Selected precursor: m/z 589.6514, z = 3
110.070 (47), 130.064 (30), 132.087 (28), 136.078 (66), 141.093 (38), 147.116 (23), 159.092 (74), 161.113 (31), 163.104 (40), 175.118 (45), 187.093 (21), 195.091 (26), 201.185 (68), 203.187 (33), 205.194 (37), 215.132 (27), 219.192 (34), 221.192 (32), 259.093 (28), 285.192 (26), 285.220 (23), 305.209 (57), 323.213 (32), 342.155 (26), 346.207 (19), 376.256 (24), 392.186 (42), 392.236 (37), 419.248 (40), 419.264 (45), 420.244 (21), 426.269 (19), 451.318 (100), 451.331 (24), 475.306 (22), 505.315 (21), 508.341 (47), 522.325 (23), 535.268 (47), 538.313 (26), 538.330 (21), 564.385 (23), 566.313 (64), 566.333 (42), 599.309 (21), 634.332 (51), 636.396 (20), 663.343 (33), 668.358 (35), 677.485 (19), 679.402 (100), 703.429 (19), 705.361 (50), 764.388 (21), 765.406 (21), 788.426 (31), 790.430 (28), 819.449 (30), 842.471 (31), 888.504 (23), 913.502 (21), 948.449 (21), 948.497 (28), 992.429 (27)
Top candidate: [iTRAQ8plex]-NFLYAWC[Carbamidomethyl]GK[iTRAQ8plex] 0.99
Bond coverage: 8 of 8
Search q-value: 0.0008
Taxon: Felis catus
Measured neutral mass: 1765.932 Da
Peak identities:
* 451.318 = y1 +K[iTRAQ8plex]
* 508.341 = y2 +G
* 668.358 = y3 +C[Carbamidomethyl]
* 419.248 = b1 +[iTRAQ8plex]-N
* 566.333 = b2 +F
* 679.402 = b3 +L
* 842.471 = b4 +Y
* 913.502 = b5 +A
* 538.330 = a2
* 136.078 = imm. Y
* 159.092 = imm. W

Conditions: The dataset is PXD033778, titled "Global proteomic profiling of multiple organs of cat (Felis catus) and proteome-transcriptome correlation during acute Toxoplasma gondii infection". The sample material stems from Felis catus. Recorded for this sample: time: 7 days post-infection. Proteins were cut into peptides with trypsin. Measurements were performed with TripleTOF 5600 as the instrument.